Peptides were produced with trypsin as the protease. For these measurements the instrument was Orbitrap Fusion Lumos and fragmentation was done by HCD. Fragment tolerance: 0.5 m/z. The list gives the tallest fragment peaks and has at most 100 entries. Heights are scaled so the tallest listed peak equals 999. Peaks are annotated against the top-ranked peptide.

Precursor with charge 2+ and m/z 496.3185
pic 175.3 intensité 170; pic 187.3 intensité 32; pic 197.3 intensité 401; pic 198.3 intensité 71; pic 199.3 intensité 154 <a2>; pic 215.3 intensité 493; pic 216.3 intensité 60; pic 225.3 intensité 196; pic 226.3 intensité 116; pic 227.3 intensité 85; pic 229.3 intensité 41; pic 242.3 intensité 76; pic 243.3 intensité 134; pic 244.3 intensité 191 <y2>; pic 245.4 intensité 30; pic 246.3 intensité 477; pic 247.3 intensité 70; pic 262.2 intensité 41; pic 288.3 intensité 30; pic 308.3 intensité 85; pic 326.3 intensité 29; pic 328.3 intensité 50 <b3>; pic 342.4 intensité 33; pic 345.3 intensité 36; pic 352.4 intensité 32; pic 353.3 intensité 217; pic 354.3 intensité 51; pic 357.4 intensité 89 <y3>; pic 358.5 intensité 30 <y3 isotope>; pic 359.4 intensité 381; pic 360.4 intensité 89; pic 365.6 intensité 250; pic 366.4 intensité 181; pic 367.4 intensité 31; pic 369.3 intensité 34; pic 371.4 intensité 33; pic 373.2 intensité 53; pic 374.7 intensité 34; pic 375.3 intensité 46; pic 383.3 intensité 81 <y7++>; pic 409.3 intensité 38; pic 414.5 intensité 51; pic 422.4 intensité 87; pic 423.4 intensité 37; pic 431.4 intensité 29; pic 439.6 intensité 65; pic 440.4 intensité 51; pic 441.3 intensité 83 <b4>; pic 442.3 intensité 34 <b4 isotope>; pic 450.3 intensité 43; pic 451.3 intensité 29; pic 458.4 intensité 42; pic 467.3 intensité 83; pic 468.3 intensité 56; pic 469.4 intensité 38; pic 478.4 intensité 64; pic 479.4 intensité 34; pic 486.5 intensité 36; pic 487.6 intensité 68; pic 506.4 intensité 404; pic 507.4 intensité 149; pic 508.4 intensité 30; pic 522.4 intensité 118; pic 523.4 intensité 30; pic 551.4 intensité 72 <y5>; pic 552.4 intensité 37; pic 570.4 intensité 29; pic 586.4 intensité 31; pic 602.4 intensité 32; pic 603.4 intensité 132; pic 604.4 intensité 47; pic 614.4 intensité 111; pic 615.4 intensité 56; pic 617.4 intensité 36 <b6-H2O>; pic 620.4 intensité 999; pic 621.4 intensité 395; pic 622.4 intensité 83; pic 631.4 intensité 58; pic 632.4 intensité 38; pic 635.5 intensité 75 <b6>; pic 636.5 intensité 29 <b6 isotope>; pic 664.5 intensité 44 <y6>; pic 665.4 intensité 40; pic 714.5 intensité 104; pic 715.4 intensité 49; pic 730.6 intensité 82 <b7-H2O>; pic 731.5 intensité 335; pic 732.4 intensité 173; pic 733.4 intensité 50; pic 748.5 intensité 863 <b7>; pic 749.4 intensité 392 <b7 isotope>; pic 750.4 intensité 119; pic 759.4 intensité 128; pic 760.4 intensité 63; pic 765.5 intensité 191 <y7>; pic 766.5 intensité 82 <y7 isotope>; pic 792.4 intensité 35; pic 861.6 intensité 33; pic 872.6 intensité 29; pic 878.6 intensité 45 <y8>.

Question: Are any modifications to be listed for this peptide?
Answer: No modification to report.

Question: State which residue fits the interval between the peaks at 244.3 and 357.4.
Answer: Gap of 113.1 observed, consistent with residue mass 113.1 for leucine or isoleucine (L/I).

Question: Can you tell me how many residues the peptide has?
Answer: 9 amino acid residues.

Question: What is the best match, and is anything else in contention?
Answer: LLTLHGIPK 99%

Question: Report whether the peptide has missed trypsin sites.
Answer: No missed sites.

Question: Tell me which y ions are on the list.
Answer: y2, y3, y5, y6, y7 and y8.

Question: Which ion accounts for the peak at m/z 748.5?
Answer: The annotation at m/z 748.5 is b7, which stands for the first 7 residues (LLTLHGI), charge 1+.

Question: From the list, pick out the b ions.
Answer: b3, b4, b6 and b7.